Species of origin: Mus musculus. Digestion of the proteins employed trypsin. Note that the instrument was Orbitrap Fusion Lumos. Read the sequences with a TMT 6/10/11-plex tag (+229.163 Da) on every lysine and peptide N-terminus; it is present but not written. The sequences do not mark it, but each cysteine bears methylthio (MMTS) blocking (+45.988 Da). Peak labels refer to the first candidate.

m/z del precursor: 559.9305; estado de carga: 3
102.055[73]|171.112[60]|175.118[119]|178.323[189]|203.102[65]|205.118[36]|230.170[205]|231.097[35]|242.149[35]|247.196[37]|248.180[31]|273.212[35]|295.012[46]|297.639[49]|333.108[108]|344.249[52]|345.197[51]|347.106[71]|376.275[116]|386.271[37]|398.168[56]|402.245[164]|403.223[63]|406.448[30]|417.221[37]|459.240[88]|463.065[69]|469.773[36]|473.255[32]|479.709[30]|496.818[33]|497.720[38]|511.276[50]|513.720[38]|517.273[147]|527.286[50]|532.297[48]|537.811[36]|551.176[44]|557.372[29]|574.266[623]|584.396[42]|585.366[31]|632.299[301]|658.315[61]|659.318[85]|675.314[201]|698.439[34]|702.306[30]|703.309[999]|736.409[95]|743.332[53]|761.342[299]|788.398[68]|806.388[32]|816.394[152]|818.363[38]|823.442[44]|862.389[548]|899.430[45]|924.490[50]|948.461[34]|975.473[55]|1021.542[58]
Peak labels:
mz,ion
175.118,y1 +R
402.245,y3 +NI
517.273,y4 +D
632.299,y5 +D
761.342,y6 +E
862.389,y7 +T
975.473,y8 +I
345.197,b1 +D
459.240,b2 +N
574.266,b3 +D
703.309,b4 +E
816.394,b5 +I
743.332,y6-H2O
899.430,b6-H2O
675.314,a4
788.398,a5
203.102,internal TE-CO
231.097,internal TE
102.055,immonium E
230.170,tag ion
Top hit: DNDEITEDDNIR
Confidence: 0.99
Not ruled out: -
Chemical formula: C64[13C]4H109N18[15N]O30 | Error: +0.3 ppm | Explained intensity: 65% | Protein: Titin (Ttn, A2ASS6)